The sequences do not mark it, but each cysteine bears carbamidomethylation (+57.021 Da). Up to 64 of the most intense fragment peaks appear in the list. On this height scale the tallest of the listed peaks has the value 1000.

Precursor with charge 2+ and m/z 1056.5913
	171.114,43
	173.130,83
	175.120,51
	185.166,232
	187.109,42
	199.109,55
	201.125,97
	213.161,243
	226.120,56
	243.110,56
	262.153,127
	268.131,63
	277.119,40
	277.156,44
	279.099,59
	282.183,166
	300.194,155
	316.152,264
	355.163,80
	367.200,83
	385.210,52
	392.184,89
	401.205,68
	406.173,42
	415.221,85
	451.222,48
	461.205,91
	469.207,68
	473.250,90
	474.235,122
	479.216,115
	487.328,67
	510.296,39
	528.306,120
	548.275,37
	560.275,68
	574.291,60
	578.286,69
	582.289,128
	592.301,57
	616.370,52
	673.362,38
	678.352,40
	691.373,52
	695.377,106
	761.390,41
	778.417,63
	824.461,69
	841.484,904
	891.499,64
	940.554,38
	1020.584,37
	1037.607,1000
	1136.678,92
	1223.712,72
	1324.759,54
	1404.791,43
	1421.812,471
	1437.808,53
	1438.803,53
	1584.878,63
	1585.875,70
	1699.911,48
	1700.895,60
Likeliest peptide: not identified
Measured neutral mass: 2111.168 Da

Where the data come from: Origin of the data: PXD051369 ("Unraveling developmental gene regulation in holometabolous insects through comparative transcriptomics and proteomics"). Taxon: Bombyx mori. The sample: material: whole animal; time: egg, freshly laid (white); stage: egg. Protease: trypsin. The instrument in this experiment was Orbitrap Exploris 480; ions were fragmented by HCD.